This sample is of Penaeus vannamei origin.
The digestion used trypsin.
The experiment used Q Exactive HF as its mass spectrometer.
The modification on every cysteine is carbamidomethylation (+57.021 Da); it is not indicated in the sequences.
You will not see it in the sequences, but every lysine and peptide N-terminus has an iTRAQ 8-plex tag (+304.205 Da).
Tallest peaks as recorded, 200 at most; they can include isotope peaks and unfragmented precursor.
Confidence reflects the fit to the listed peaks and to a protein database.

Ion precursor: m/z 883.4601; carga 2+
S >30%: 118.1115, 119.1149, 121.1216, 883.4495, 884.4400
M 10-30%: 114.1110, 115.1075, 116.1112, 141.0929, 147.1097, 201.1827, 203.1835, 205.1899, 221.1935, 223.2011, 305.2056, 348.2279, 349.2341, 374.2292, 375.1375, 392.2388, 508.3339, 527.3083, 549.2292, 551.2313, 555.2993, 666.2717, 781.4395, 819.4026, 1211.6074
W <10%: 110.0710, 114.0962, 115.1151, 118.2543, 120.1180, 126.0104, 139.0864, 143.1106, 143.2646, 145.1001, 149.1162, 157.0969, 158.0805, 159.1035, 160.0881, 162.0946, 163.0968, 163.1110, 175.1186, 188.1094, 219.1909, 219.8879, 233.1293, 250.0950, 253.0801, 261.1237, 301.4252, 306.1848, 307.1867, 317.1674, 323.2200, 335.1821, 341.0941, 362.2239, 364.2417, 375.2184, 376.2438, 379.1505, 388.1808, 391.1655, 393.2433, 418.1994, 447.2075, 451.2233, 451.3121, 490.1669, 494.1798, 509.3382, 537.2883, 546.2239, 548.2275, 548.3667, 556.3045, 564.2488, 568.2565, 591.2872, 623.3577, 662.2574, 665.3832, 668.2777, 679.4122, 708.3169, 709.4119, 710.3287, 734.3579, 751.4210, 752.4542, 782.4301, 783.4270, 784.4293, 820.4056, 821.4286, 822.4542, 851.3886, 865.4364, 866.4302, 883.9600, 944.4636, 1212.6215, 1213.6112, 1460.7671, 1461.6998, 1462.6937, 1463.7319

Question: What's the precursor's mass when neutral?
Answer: 1764.906 Da, calculated as (m/z − 1.00728) × 2.

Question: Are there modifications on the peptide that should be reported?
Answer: No, none to report.

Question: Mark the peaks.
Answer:
m/z 451.3121: y1 +K
m/z 508.3339: y2 +G
m/z 623.3577: y3 +D
m/z 751.4210: y4 +Q
m/z 822.4542: y5 +A
m/z 1211.6074: y8 +PYE
m/z 392.2388: b1 +S
m/z 555.2993: b2 +Y
m/z 944.4636: b5 +PYE
m/z 537.2883: b2-18
m/z 364.2417: a1
m/z 527.3083: a2
m/z 883.4495: prec(2+)
m/z 114.1110: reporter
m/z 115.1075: reporter
m/z 115.1151: reporter
m/z 116.1112: reporter
m/z 118.1115: reporter
m/z 119.1149: reporter
m/z 120.1180: reporter
m/z 121.1216: reporter
m/z 393.2433: b1 M+1
m/z 509.3382: y2 M+1
m/z 556.3045: b2 M+1
m/z 1212.6215: y8 M+1

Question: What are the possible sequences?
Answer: SYPYEAQDGK
Match confidence: confident

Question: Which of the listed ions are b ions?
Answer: b1, b2 and b5.

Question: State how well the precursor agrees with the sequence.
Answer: Since the calculated m/z is 883.4645, the error works out to -4.9 ppm.

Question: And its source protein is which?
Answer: Cathepsin l (C7M84_007518, A0A423TC40), residues 298 to 307 (shared; other genes: 5).